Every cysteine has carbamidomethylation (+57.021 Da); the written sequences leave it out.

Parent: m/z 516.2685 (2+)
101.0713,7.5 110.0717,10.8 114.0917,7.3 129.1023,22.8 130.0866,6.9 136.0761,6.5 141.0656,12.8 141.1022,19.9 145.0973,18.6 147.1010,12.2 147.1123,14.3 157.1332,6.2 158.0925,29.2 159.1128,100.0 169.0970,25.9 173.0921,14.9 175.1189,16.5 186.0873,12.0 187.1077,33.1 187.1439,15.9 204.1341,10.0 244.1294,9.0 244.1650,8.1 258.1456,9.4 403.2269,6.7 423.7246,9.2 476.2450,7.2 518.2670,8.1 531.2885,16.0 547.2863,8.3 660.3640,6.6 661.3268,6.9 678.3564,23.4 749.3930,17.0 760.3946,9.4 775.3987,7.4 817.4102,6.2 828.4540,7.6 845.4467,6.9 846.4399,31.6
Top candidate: NAPAFGAGGAAK
How sure: 99%
Molecular formula: C45H70N14O14; Monoisotopic mass: 1030.5196 Da; Mass error: +2.8 ppm; Cleavages seen: 6 of 11; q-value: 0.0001; From protein: Ion transport domain-containing protein (CHLRE_09g390578v5, A0A2K3DE40); Residues: 952-963; Taxon: Chlamydomonas reinhardtii; Measured neutral mass: 1030.522 Da; Order not fixed by the main ion series: N1-A2, G6-A7, G8-A11
Ions assigned: y1-H2O+ = 129.1023 | y1-NH3+ = 130.0866 | y1+ = 147.1123 | a2+ = 158.0925 | b2+ = 186.0873 | y5+ = 403.2269 | y10++ = 423.7246 | y7+ = 531.2885 | y8-NH3+ = 661.3268 | y8+ = 678.3564 | y9+ = 749.3930 | y10+ = 846.4399

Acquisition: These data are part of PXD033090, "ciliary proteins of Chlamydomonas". Sample from Chlamydomonas reinhardtii. The sample: strain: 21gr (CC-1690, mt+); genotype: wild type; material: cilia. Proteins were proteolysed with trypsin. For these measurements the instrument was Q Exactive HF and fragmentation was done by HCD.